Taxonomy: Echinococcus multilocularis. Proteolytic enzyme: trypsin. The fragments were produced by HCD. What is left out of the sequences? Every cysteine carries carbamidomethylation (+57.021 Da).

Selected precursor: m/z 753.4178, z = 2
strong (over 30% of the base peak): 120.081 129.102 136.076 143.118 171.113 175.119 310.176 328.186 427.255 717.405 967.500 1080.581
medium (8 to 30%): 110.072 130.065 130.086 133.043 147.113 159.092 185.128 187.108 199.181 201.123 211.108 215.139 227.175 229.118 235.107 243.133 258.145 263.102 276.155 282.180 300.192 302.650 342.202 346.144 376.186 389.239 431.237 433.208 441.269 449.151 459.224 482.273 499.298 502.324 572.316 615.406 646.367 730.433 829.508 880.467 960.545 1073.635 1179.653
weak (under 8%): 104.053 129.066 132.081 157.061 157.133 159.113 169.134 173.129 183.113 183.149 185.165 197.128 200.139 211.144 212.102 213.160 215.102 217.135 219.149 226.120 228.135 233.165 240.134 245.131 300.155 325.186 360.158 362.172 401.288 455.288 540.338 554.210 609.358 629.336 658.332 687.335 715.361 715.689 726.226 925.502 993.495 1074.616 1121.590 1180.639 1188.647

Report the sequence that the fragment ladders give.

Given a precursor m/z of 753.4178 and a charge of 2+, the neutral mass equals 1504.821 Da.

y series, read from the C-terminus, beginning at water plus a proton (19.018):
y1 147.113: +128.095 = K
y2 276.155: +129.042 = E
y3 389.239: +113.084 = L/I
y4 502.324: +113.085 = L/I
y5 615.406: +113.082 = L/I
y6 730.433: +115.027 = D
y7 829.508: +99.075 = V
y8 960.545: +131.037 = M
y9 1073.635: +113.090 = L/I
y10 1188.647: +115.012 = D
From the final y ion to the whole peptide (MH+): 317.18 = residues left unassigned

b ladder, read from the N-terminal end, beginning with a proton (1.007):
b2 171.113: +170.106 = a mass that would fit A + V, or G + L/I
b4 433.208: +262.095 = a mass that would fit D + F, or M + M

The complement of y 1188.647 lies 147.08 from b 171.113: F

Together the steps give [170.106 Da]FDLMVDLLLEK, with each open stretch written as its mass. Mass does not tell L from I, so L stands for either.

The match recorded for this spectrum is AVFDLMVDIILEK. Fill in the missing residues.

AV accounts for the 170.106 gap (calc. 170.106).
Peptide mass: 1504.821 Da (calculated).

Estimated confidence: firm
Annotated peaks: 104.053: Imm-M, 120.081: Imm-F, 129.102: y1-H2O, 130.086: y1-NH3, 143.118: a2, 147.113: y1, 171.113: b2, 258.145: y2-H2O, 276.155: y2, 328.186: int VDI, 342.202: int DII, 346.144: int MVD, 360.158: int DLM, 362.172: int VFD, 376.186: int FDL, 389.239: y3, 433.208: b4, 441.269: int VDII, 455.288: int DIIL, 459.224: int DLMV, 502.324: y4, 615.406: y5, 730.433: y6, 829.508: y7, 960.545: y8, 1073.635: y9, 1188.647: y10